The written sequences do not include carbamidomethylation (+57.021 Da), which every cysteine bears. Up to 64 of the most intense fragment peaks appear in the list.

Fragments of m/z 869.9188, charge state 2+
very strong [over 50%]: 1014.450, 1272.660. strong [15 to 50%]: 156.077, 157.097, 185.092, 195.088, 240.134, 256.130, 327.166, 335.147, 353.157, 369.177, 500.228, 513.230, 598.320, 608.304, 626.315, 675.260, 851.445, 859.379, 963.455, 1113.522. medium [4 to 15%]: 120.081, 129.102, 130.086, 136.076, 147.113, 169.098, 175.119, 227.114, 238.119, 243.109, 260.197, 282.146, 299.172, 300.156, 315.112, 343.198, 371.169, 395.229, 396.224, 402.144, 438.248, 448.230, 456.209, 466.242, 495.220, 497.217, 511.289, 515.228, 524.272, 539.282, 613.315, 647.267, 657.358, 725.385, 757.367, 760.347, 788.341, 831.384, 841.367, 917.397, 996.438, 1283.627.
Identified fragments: {"156.077": "y1", "157.097": "a2", "169.098": "internal-PA", "185.092": "b2", "227.114": "y2", "238.119": "b3-18", "240.134": "internal-PAA", "256.130": "b3", "282.146": "internal-EGL-18", "299.172": "a4", "300.156": "internal-EGL", "315.112": "internal-PCG", "327.166": "b4", "369.177": "internal-PAAE", "402.144": "internal-PCGS", "456.209": "b5", "495.220": "b6-18", "500.228": "y4", "513.230": "b6", "515.228": "internal-PCGSL", "539.282": "internal-PAAEGL", "598.320": "a7", "608.304": "b7-18", "613.315": "y5", "626.315": "b7", "675.260": "internal-PCGSLC", "725.385": "b8", "757.367": "y7", "917.397": "y8", "996.438": "y9-18", "1014.450": "y9", "1113.522": "y10", "1283.627": "y12"}
Best hit: SPAAEGLVPCGSLCIAH
Reliability: 99%
Elemental formula: C73H119N21O24S2 | Error: +3.0 ppm | Protein: Triple functional domain protein (TRIO, O75962) | Taxon: Homo sapiens | Precursor neutral mass: 1737.823 Da | Residues the ladder does not order: S1-P2, G11-S12, C14-I15

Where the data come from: Organism of origin: Homo sapiens. Conditions of this sample: clinical group: histologically normal; time: fetal; material: brain; extract: basic reversed-phase peptide fractionation; method: basic reversed-phase fractionation, LTQ Orbitrap Elite; fraction: 11. Fragmentation by HCD.